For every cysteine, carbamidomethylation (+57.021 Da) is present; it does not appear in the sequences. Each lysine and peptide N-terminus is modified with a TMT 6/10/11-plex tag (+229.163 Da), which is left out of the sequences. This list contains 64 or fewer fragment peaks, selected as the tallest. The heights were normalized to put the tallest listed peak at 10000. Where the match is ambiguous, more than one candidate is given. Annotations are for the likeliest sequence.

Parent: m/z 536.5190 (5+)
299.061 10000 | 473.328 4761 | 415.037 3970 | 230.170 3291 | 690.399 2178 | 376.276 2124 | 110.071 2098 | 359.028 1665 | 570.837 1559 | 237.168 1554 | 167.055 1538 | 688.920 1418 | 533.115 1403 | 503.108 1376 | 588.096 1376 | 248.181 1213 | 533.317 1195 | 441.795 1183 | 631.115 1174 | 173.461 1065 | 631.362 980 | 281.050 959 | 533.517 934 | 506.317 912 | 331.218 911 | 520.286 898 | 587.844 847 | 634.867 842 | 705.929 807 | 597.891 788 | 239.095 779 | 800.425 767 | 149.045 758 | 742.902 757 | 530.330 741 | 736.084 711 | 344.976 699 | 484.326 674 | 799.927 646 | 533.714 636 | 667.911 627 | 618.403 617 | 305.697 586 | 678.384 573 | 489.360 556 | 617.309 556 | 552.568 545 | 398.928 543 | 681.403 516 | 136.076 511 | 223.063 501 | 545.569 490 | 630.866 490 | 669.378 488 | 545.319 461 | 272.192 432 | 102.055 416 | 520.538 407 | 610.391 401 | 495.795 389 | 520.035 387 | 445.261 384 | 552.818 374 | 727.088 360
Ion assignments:
ion	m/z
y1 +K	376.28
y2 +P	473.33
y2++	237.17
y3 +H	610.39
y3++	305.70
y4++ +K	484.33
y6++ +NL	597.89
y6+++	398.93
y8++ +SE	705.93
b1 +T	331.22
b4++ +PPK	441.80
b5++ +E	506.32
b6++ +E	570.84
b7++ +Q	634.87
b8++ +S	678.38
b9++ +E	742.90
b10++ +N	799.93
b12+++ +LK	690.40
b13+++ +H	736.08
b8-H2O++	669.38
precursor-NH3^5	533.12
imm. E	102.06
imm. H	110.07
cleaved tag	230.17
precursor-NH3^5 iso1	533.32
precursor-NH3^5 iso2	533.52
precursor-NH3^5 iso3	533.71
b10++ iso1	800.43
Sequence: TPPKEEQSENLKHPK
Confidence in the match: 0.99
Modified residues: only the fixed ones
Calculated mass: 2677.5574 Da
Share of listed intensity explained: 46%
Bond coverage: 12 of 14
From protein: Protein odr-4 homolog (ODR4, Q5SWX8)
Protein positions: 47-61
Order not fixed by the main ion series: P2-K4

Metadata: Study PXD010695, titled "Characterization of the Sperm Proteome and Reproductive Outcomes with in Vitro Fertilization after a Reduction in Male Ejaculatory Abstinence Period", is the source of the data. The sample analysed here came from Homo sapiens. Sample details: material: sperm from semen; clinical group: normal. enzyme=trypsin. Instrument: Orbitrap Fusion; fragmentation: HCD.